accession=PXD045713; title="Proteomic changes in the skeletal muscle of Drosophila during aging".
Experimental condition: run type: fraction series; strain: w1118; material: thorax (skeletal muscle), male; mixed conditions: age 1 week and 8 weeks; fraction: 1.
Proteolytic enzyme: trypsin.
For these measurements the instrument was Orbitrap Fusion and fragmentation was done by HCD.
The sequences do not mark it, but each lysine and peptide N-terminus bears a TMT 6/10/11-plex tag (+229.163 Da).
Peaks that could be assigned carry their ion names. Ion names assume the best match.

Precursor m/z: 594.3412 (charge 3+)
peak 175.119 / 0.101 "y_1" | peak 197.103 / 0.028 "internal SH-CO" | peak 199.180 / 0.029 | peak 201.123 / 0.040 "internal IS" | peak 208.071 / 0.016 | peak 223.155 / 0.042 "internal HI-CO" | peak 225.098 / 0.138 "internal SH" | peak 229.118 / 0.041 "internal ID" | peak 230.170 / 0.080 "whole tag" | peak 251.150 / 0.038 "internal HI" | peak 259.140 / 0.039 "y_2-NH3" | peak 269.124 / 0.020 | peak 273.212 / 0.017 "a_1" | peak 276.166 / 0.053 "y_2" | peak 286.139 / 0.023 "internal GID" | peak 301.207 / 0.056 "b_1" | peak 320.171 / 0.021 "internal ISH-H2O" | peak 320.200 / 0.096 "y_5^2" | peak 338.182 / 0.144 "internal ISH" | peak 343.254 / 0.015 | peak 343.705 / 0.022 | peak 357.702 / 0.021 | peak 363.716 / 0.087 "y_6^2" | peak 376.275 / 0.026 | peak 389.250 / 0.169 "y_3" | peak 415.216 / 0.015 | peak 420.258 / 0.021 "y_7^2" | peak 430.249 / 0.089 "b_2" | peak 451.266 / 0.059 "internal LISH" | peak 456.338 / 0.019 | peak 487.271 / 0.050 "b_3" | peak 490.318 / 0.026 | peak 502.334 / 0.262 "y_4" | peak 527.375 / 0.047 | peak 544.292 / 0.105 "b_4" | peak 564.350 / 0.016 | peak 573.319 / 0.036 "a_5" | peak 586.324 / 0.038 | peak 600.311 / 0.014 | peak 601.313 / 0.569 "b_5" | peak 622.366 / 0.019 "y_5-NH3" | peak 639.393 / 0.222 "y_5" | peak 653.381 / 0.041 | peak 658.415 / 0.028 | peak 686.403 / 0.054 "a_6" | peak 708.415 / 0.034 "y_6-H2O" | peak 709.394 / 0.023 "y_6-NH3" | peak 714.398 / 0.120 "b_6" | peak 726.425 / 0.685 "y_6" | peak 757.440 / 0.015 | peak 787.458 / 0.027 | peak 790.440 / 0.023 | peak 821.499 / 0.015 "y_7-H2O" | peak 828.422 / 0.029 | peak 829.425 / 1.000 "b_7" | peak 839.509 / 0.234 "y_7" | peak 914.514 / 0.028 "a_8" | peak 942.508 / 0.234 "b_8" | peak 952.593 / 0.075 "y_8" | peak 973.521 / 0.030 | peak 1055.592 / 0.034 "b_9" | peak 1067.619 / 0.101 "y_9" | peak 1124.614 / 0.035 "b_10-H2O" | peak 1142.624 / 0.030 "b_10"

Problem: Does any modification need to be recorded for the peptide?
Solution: No modification to report.

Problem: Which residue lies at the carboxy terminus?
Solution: Arginine, R.

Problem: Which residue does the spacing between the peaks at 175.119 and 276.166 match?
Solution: The difference is 101.047, which corresponds to threonine (T), residue mass 101.048.

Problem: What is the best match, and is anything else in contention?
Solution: AEGGGIDLISHIITR - almost certain

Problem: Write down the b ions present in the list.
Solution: b1, b2, b3, b4, b5, b6, b7, b8, b9 and b10.

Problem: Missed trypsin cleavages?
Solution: No site was missed.

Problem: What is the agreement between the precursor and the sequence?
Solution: Computed m/z 594.3421, giving -1.6 ppm error.